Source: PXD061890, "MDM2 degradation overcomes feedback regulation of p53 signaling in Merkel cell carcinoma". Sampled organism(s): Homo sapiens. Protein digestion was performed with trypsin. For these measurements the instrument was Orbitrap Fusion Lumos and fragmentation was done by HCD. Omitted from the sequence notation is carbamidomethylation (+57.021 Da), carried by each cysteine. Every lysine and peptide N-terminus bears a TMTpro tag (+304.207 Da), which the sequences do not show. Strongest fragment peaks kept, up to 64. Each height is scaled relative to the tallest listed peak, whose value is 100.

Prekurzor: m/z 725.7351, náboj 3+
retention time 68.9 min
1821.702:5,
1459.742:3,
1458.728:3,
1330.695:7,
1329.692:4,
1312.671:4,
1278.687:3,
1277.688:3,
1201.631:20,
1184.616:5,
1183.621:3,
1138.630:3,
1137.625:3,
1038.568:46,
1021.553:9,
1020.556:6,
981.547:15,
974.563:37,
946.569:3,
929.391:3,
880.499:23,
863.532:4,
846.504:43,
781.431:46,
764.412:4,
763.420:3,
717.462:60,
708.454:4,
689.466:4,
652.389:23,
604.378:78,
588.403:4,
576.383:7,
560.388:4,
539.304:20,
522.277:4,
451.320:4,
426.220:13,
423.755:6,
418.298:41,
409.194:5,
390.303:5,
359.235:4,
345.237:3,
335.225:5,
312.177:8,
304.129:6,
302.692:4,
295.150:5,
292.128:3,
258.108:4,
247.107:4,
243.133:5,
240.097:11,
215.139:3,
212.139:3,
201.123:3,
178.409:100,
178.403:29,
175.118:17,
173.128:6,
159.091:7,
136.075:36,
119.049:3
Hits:
1. LWIEQYGTVEILNHR (99%)
Modifications: only the fixed ones; Calculated mass: 2174.1809 Da; Error: +1.2 ppm; Matched intensity: 76%; Bonds covered: 14 of 14; Species: Homo sapiens; Observed mass: 2174.183 Da
Peak assignments:
136.075,Imm-Y
159.091,Imm-W
173.128,internal-TV-CO
175.118,y1
201.123,internal-TV
215.139,internal-IE-CO
240.097,internal-EQ-H2O
243.133,internal-IE
258.108,internal-EQ
292.128,internal-QY
295.150,y2-NH3
312.177,y2
390.303,a1
409.194,y3-NH3
418.298,b1
426.220,y3
522.277,y4-NH3
539.304,y4
576.383,a2
604.378,b2
652.389,y5
689.466,a3
717.462,b3
763.420,y6-H2O
764.412,y6-NH3
781.431,y6
846.504,b4
880.499,y7
946.569,a5
974.563,b5
981.547,y8
1020.556,y9-H2O
1038.568,y9
1137.625,b6
1138.630,b6 13C
1183.621,y10-H2O
1201.631,y10
1277.688,b8-H2O
1278.687,b8-H2O 13C
1312.671,y11-NH3
1329.692,y11
1330.695,y11 13C
1458.728,y12
1459.742,y12 13C